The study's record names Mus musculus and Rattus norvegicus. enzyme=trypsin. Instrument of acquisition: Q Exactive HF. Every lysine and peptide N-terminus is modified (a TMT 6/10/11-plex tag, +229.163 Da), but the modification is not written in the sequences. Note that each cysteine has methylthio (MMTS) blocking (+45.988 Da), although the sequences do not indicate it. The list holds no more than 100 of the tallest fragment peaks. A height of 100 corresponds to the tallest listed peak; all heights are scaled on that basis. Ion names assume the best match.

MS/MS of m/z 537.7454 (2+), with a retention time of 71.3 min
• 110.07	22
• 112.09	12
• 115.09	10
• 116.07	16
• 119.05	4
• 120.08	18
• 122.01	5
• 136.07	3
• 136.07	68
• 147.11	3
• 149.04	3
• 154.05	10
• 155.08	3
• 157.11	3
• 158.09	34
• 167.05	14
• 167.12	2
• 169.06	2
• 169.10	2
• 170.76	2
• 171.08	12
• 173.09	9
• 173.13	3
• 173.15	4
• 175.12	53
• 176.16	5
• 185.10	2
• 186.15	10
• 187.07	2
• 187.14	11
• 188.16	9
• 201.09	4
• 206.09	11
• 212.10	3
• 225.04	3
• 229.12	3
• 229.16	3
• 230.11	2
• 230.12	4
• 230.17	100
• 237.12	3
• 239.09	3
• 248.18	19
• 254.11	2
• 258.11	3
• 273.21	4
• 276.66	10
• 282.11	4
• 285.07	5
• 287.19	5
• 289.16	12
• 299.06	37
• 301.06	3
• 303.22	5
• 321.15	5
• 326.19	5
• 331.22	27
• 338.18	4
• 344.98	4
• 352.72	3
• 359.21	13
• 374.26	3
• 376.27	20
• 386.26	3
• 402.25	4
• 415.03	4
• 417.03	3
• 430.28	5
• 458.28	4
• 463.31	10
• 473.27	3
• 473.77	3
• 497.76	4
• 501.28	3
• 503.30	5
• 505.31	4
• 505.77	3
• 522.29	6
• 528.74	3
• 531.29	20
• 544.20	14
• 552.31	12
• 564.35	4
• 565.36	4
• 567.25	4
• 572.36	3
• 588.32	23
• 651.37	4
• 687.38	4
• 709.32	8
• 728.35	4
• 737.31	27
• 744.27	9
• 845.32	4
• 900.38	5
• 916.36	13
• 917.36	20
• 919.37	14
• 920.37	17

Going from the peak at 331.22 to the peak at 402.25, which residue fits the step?
The gap amounts to 71.03; the matching residue is alanine (A) at residue mass 71.04.

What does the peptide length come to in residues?
7 residues.

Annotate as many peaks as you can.
112.09 (Imm-R-17), 136.07 (Imm-Y), 157.11 (y1-18), 158.09 (y1-17), 175.12 (y1), 230.17 (intact tag), 258.11 (AEG internal), 303.22 (a1), 321.15 (y2-17), 331.22 (b1), 338.18 (y2), 374.26 (a2), 402.25 (b2), 503.30 (a3), 528.74 (p-18^2), 531.29 (b3), 544.20 (y4), 588.32 (b4), 709.32 (a5), 737.31 (b5), 744.27 (y6), 900.38 (b6)

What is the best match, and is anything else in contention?
TAEGCYR, firm, 99%